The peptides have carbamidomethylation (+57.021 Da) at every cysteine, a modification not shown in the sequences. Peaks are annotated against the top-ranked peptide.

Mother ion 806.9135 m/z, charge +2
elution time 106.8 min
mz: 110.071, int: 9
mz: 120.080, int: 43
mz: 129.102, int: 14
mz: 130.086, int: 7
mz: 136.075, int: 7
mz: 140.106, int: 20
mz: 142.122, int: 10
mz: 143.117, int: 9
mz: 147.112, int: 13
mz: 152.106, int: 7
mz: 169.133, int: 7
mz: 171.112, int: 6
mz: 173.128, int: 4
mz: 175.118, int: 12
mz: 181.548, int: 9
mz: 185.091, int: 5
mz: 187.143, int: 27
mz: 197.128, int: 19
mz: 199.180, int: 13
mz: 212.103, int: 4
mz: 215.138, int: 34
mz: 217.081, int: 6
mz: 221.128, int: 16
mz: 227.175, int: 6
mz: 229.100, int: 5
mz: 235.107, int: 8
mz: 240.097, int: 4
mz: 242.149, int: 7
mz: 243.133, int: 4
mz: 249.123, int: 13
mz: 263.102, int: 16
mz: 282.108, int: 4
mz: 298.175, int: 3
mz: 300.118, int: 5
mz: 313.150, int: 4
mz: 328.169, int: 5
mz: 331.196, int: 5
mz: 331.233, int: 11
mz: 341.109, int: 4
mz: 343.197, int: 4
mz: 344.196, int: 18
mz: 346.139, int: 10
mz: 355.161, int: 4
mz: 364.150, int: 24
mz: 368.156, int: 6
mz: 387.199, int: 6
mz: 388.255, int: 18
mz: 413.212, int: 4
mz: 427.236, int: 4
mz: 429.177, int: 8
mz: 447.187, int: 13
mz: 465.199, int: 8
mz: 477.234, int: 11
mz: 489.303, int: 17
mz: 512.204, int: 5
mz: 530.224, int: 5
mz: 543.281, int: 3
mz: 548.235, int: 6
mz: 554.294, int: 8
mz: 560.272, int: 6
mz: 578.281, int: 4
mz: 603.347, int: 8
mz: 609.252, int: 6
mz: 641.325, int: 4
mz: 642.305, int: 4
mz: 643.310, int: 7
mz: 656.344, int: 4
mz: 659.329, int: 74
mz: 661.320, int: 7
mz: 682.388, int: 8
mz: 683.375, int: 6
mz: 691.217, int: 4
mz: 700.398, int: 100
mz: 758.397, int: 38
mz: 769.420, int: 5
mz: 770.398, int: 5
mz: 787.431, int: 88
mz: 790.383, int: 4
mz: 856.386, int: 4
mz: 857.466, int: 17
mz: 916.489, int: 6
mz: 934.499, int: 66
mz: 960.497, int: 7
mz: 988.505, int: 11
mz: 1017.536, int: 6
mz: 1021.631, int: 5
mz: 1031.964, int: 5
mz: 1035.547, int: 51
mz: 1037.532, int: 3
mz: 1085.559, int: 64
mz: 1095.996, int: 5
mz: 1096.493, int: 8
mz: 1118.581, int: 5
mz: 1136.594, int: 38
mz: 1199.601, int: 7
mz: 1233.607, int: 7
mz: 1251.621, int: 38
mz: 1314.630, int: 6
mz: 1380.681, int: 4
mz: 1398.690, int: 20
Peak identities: y1 (147.112), y2 (331.233), y3 (388.255), y4 (489.303), y5 (603.347), y6 (700.398), y7 (787.431), y8 (934.499), y9 (1035.547), y10 (1136.594), y11 (1251.621), y12 (1398.690), b2 (215.138), b4 (477.234), b5 (578.281), y1-18 (129.102), y1-17 (130.086), y6-18 (682.388), y6-17 (683.375), y7-18 (769.420), y7-17 (770.398), y8-18 (916.489), y9-18 (1017.536), y10-18 (1118.581), y11-18 (1233.607), y12-18 (1380.681), b2-18 (197.128), b3-18 (344.196), b5-18 (560.272), b6-18 (661.320), a2 (187.143), internal SP (185.091), internal PN (212.103), internal DT (217.081), internal TF-28 (221.128), internal FS (235.107), internal GK[+56.0262] (242.149), internal TF (249.123), internal FD (263.102), internal PNT (313.150), internal TGK[+56.0262] (343.197), internal TFD-18 (346.139), internal TFD (364.150), internal TFDT (465.199), internal PNTGK[+56.0262] (554.294), imm. F (120.080)
Call: LTFDTTFSPNTGK[+56.0262]K (probable, 90%)
PTMs: propionylation on K13; Calculated mass: 1611.8144 Da; Backbone bonds with an ion: 12 of 13; Residues whose order the peaks leave open: L1-T2

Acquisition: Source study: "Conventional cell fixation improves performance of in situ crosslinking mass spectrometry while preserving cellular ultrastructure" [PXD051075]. Species in the dataset: Escherichia coli and Homo sapiens. The study tests whether pre-fixing cells with 4% formaldehyde, optionally followed by Triton X-100 permeabilization, preserves cell structure and improves in situ protein labeling and crosslinking for crosslinking mass spectrometry. These runs are monovalent NHS-ester labeling experiments in A549 lung carcinoma cells, comparing live cells with formaldehyde-fixed and fixed plus permeabilized cells, to measure the percent of the proteome labeled. Conditions of this sample: strain: A549; material: cells; treatment: no fixation; dose: 1 mM labeling reagent; time: 30 min labeling; medium: Ham's F-12K with 10% FBS. Proteins were digested with trypsin. Acquired on Orbitrap Eclipse with HCD.